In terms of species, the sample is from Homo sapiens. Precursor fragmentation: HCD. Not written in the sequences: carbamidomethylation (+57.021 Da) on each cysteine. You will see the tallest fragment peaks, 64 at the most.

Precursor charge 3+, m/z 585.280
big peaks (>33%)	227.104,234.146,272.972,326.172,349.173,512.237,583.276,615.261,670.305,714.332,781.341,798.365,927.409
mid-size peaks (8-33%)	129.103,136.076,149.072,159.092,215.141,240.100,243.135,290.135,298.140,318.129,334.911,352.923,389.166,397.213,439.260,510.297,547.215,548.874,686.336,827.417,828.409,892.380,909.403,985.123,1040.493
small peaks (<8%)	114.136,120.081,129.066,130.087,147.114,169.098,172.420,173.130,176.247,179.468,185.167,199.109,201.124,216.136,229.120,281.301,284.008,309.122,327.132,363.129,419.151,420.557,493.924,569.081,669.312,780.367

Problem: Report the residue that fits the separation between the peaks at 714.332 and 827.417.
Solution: The residue mass of leucine or isoleucine (L/I) is 113.084, which matches the gap of 113.085.

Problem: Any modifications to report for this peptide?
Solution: Reportable modification: yes; deamidation on Q8.

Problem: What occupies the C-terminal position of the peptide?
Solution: Residue: lysine (K).

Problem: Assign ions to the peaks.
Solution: y1 +K (147.11), y2 +S (234.15), y3 +D (349.17), y4 +Y (512.24), y5 +A (583.28), y6 +S (670.31), y7 +Q (798.37), y8 +Q[+0.9840] (927.41), y9 +I (1040.49), b2 +WM (318.13), b3 +A (389.17), b5 +PE (615.26), b6 +V (714.33), b7 +I (827.42), y1-H2O (129.10), y1-NH3 (130.09), y2-H2O (216.14), y7-NH3 (781.34), y8-H2O (909.40), a2 (290.14), a6 (686.34), AP internal (169.10), PE-CO internal (199.11), EV-CO internal (201.12), IQ[+0.9840]-CO internal (215.14), PE internal (227.10), EV internal (229.12), IQ[+0.9840] internal (243.14), APE internal (298.14), PEV internal (326.17), APEV internal (397.21), imm. Y (136.08), imm. W (159.09)

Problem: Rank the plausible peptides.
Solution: WMAPEVIQ[+0.9840]QSAYDSK
Assignment confidence: 0.95

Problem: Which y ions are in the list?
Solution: y1, y2, y3, y4, y5, y6, y7, y8 and y9.

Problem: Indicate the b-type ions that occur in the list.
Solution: b2, b3, b5, b6 and b7.

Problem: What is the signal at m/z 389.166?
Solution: For m/z 389.166, the assignment is b3: the first 3 residues (WMA), charge 1+.

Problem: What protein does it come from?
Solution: Serine/threonine-protein kinase 26 (STK26, Q9P289), residues 185 to 199.